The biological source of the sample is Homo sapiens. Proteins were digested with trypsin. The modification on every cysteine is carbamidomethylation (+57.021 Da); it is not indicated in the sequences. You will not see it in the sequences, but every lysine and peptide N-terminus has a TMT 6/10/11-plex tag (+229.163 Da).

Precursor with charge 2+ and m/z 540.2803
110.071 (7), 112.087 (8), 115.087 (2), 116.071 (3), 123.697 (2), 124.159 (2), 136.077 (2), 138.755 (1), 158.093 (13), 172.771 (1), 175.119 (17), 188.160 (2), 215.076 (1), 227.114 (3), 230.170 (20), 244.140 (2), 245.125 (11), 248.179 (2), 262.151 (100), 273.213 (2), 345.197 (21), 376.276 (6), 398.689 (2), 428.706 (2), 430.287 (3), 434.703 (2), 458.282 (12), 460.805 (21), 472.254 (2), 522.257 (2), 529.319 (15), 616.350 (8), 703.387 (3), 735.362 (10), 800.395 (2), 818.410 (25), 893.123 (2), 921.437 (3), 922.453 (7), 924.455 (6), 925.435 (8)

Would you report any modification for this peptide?
No, none to report.

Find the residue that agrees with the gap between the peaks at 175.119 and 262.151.
The residue mass of serine (S) is 87.032, which matches the gap of 87.032.

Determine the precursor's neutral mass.
(m/z − 1.00728) × 2 = 1078.546 Da.

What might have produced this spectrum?
DLASSDSR
Certainty: confident, 99%

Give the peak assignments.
{"262.151": "y2+", "818.410": "b6+", "345.197": "b1+", "230.170": "tag ion", "175.119": "y1+", "529.319": "b3+", "158.093": "y1-NH3+", "458.282": "b2+", "245.125": "y2-NH3+", "735.362": "y7+", "616.350": "b4+", "112.087": "imm R-NH3", "703.387": "b5+", "430.287": "a2+", "800.395": "b6-H2O+", "244.140": "y2-H2O+"}

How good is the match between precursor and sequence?
m/z (calc) = 540.2802; error = +0.3 ppm.

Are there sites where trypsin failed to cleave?
Zero missed sites.

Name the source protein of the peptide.
DNA excision repair protein ERCC-5 (ERCC5, P28715), residues 96 to 103.

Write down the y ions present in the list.
y1, y2 and y7.